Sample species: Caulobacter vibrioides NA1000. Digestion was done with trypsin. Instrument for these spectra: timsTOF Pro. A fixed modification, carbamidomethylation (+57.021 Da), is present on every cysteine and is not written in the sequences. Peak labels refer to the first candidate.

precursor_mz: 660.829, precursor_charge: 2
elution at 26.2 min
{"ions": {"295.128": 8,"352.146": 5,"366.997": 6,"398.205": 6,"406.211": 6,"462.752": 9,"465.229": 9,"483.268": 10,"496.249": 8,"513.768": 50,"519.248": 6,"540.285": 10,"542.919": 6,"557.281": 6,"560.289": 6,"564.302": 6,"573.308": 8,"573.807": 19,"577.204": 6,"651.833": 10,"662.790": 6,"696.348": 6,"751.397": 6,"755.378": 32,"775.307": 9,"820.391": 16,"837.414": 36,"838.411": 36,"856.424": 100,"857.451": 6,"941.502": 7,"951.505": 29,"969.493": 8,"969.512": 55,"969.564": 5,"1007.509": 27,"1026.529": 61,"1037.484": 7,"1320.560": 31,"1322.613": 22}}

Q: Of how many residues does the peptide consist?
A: Its length is 12 residues.

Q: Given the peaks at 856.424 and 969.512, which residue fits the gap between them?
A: Observed difference: 113.088. Matching residue: leucine or isoleucine (L/I). Residue mass: 113.084.

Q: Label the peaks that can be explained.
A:
295.128: y2
352.146: y3
465.229: y4
483.268: b4
540.285: b5
755.378: b7
856.424: b8
969.512: b9
1026.529: b10
513.768: b10^2
820.391: y8-18
838.411: b8-18
951.505: b9-18
651.833: precursor-18^2

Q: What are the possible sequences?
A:
* RQPTGSQTLGFE [99%]

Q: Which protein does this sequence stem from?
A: PaaI-family thioesterase (CCNA_02188, A0A0H3C978), residues 26 to 37.

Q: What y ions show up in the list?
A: y2, y3 and y4.

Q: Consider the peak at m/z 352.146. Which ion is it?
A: m/z 352.146 corresponds to y3, i.e. the last 3 residues (GFE), charge 1+.